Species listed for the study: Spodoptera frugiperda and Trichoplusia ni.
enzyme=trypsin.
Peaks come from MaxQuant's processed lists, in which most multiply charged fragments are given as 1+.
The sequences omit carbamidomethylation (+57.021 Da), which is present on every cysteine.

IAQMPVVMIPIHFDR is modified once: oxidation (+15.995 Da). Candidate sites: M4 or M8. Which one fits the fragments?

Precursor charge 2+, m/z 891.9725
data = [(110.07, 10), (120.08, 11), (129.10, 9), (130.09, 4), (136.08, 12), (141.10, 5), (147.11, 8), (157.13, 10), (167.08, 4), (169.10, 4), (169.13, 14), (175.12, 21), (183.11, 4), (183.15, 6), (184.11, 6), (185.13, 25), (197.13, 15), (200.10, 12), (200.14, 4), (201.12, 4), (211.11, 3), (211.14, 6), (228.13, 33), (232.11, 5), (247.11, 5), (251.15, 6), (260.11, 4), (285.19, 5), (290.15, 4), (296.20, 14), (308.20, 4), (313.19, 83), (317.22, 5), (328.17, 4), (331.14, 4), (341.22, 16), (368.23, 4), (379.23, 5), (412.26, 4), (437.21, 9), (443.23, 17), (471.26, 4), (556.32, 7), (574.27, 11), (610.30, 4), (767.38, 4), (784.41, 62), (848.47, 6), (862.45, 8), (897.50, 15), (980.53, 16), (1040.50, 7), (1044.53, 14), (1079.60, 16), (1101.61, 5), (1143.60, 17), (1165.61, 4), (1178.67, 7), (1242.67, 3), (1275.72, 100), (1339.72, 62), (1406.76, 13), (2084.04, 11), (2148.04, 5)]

Fits M8, not M4: y8 at 1044.53, y9 at 1143.60 and y11 at 1339.72. The site of modification is M8; the peptide is IAQMPVVM(ox)IPIHFDR.

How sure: 99%
Peak labels: 175.12 [y1], 290.15 [y2], 437.21 [y3], 574.27 [y4], 784.41 [y6], 897.50 [y7], 1044.53 [y8], 1143.60 [y9], 1242.67 [y10], 1339.72 [y11], 185.13 [b2], 313.19 [b3], 767.38 [y6-NH3], 980.53 [y8-CH4SO], 1079.60 [y9-CH4SO], 1178.67 [y10-CH4SO], 1275.72 [y11-CH4SO], 1406.76 [y12-CH4SO], 157.13 [a2], 285.19 [a3], 169.13 [int. PV-CO], 183.15 [int. IP-CO], 197.13 [int. PV], 200.10 [int. AQ], 211.14 [int. IP], 232.11 [int. QM-CO], 247.11 [int. VM(ox)], 251.15 [int. IH], 260.11 [int. QM], 296.20 [int. PVV], 328.17 [int. MPV], 331.14 [int. AQM], 471.26 [int. M(ox)IPI], 556.32 [int. PVVM(ox)I], 610.30 [int. PIHFD], 110.07 [imm(H)], 120.08 [imm(F)]